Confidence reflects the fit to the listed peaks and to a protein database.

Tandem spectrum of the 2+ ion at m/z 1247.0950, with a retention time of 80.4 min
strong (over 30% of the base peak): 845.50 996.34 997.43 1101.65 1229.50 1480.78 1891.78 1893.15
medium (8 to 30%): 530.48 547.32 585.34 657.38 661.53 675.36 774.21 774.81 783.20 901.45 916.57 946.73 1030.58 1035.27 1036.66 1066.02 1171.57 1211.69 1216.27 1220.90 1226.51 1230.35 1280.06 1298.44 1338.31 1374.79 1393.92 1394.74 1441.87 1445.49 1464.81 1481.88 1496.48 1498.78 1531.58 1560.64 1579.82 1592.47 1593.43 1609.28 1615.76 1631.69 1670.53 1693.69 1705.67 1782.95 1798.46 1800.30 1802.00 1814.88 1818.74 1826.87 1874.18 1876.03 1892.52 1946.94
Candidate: QGNC(+71.04)QPTNVSEYNAAALMELLR [0.70]; else another sequence or form [0.30]
Measured neutral mass: 2492.175 Da
What each peak is: 530.48 y(4); 845.50 y(7); 916.57 y(8); 1101.65 y(10); 1480.78 y(13); 1579.82 y(14); 1891.78 y(17); 946.73 y(17)^2; 1229.50 b(11); 585.34 b(5)-NH3; 996.34 b(9)-NH3; 1560.64 b(14)-NH3; 1631.69 b(15)-NH3; 1814.88 b(17)-H2O; 1946.94 b(18)-NH3; 997.43 b(9)-NH3+i; 1230.35 b(11)+i; 1481.88 y(13)+i

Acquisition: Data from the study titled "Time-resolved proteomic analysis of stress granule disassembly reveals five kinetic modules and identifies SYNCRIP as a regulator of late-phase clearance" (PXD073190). The sample was sourced from Homo sapiens. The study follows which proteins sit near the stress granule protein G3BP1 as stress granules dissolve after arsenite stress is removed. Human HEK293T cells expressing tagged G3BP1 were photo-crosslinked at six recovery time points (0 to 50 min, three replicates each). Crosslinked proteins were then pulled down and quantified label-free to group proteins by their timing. Sample conditions: strain: HEK293T; material: stress granule cores (cells); genotype: Halo-FLAG-G3BP1 expression; treatment: sodium arsenite stress then recovery, VL1 UV crosslinking; dose: 300 µM arsenite, 30 min; extract: anti-FLAG immunoprecipitation of G3BP1-proximal proteins. The sample was digested using trypsin. Spectra were acquired by CID fragmentation; the instrument was LTQ Orbitrap. MS2 resolution: low (0.5 m/z tolerance).